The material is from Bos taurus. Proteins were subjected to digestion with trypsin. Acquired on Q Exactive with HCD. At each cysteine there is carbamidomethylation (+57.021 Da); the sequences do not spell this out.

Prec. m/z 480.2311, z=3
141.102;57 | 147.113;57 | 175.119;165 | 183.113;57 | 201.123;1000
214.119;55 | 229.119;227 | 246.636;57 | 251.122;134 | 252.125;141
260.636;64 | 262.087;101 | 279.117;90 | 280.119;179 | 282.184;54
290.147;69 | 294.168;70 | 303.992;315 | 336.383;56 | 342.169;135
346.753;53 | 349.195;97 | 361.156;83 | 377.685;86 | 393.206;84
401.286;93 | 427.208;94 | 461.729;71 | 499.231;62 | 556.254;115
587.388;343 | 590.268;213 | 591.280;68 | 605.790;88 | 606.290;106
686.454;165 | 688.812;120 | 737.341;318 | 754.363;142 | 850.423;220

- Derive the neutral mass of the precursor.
  1437.671 Da, which is the difference m/z − 1.00728 multiplied by 3.

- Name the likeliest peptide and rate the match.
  {"DLVNM(+15.99)LFYHDR": "99%"}

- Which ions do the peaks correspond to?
  y1 at 175.119, a2 at 201.123, int(VN) at 214.119, b2 at 229.119, int(NM(+15.99)) at 262.087, y2 at 290.147, int(VNM(+15.99)) at 361.156, y3 at 427.208, y7++ at 499.231, y8++ at 556.254, y4 at 590.268, y9++ at 605.790, y9++ M+1 at 606.290, y5 at 737.341, y6 at 850.423
Probably co-isolated: RHPEYAVSVLLR, 3+, precursor 480.61. Ions: b2 at 294.168, y3 at 401.286, y5 at 587.388, y6 at 686.454, b6 at 754.363